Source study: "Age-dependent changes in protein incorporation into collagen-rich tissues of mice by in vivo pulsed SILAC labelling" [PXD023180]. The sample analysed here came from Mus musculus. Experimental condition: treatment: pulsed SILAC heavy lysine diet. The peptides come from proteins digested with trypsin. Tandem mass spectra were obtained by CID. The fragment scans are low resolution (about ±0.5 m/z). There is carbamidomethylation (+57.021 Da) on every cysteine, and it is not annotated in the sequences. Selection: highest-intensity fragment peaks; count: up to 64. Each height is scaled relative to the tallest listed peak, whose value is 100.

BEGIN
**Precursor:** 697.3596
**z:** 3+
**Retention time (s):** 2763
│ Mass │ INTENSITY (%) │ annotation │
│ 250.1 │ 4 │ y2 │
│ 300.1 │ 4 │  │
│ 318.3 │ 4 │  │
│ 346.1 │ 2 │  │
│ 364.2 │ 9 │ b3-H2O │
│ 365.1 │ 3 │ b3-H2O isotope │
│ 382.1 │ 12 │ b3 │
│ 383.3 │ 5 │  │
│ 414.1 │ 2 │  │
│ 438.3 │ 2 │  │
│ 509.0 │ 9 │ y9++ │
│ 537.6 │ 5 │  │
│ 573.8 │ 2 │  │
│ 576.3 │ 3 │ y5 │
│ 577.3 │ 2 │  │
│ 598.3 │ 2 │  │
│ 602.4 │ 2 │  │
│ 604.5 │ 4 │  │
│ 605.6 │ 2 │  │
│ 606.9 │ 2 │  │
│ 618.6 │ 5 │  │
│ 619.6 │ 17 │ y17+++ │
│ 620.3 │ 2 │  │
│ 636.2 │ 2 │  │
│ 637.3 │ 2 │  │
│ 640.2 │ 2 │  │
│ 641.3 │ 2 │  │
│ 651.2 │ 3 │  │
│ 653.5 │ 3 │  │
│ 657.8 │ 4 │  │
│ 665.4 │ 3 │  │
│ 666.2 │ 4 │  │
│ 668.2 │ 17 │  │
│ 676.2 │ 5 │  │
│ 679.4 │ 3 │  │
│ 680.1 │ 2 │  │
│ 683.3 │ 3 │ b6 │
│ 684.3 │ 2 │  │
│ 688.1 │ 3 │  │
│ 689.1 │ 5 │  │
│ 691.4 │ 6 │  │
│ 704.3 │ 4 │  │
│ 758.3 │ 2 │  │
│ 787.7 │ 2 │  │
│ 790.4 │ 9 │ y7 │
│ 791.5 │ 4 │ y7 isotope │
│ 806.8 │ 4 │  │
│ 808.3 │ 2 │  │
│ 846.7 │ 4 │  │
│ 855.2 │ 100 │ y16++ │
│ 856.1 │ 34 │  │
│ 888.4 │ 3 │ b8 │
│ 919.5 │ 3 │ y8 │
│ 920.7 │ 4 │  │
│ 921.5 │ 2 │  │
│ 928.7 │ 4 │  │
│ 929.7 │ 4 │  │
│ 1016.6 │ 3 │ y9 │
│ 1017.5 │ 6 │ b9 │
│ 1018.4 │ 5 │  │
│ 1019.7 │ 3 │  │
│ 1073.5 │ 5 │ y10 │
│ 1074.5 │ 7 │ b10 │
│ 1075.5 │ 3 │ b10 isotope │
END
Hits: {"FSM(ox)PGFK(+6)AEGPEVDVNLPK(+6)": 0.99}
PTMs: oxidation on M3, a heavy SILAC label on K7 and a heavy SILAC label on K19 | Formula: C82[13C]12H144N22O29S | Theoretical neutral mass: 2089.0593 Da | Mass error: -1.1 ppm | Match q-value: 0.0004 | From protein: AHNAK nucleoprotein (Ahnak, E9Q616) | Organism: Mus musculus | Order not shown by the fragments: F1-S2, P4-F6, K7-A8, V13-D14, V15-L17, P18-K19